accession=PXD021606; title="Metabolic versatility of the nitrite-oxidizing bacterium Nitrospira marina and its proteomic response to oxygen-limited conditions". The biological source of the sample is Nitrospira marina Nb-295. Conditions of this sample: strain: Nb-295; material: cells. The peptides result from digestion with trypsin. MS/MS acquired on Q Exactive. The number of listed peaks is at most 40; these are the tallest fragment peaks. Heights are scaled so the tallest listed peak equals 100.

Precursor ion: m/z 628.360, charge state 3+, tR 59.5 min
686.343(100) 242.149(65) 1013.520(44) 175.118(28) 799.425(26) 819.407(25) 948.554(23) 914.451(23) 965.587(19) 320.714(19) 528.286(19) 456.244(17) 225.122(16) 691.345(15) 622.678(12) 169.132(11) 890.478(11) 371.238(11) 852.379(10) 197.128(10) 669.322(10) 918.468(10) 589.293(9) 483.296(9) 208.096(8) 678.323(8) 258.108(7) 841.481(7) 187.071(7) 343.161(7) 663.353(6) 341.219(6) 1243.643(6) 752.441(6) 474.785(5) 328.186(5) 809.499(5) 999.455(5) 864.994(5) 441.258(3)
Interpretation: RVGGASYQVPVE[Methyl]IR[Methyl]PAR [35%]
Precursor neutral mass: 1882.058 Da
Ions assigned:
mz,ion
175.118,y1
441.258,b5
474.785,y8-NH3²⁺
483.296,y8²⁺
528.286,b6
622.678,p-NH3³⁺
663.353,a7
691.345,b7
752.441,y6-NH3
819.407,b8
890.478,a9
918.468,b9
948.554,y8-NH3
965.587,y8